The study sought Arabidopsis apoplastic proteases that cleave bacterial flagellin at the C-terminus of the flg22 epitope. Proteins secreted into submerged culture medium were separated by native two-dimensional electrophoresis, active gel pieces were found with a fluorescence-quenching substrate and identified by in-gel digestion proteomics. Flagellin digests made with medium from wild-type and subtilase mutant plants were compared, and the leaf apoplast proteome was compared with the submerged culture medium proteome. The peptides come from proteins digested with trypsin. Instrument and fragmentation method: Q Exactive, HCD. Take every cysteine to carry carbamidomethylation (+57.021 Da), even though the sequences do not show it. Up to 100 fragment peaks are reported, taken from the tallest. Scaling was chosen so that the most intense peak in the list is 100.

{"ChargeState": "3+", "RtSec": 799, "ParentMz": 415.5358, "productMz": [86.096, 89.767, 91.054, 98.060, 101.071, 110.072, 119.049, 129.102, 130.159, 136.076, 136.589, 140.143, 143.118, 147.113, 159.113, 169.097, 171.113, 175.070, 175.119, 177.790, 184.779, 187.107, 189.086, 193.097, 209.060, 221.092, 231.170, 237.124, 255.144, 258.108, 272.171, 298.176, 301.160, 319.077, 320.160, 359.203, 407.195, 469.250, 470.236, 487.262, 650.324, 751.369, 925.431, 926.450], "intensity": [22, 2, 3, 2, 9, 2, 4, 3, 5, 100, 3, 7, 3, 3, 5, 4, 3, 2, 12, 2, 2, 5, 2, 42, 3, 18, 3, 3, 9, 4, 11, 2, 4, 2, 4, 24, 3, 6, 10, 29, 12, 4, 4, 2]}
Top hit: GYVSSTYQSPR (confidence 99%)
Explained intensity: 79%
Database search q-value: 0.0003
Neutral mass: 1243.586 Da
Order taken from the database: G1-Y2
Peak assignments:
- 101.071: immonium Q
- 136.076: immonium Y
- 136.589: y2 2+
- 159.113: int. VS-CO
- 169.097: int. VS-H2O
- 175.070: int. SS
- 175.119: y1
- 187.107: int. VS
- 189.086: int. ST
- 193.097: a2
- 221.092: b2
- 255.144: y2-NH3
- 272.171: y2
- 320.160: b3
- 359.203: y3
- 407.195: b4
- 469.250: y4-H2O
- 470.236: y4-NH3
- 487.262: y4
- 650.324: y5
- 751.369: y6
- 925.431: y8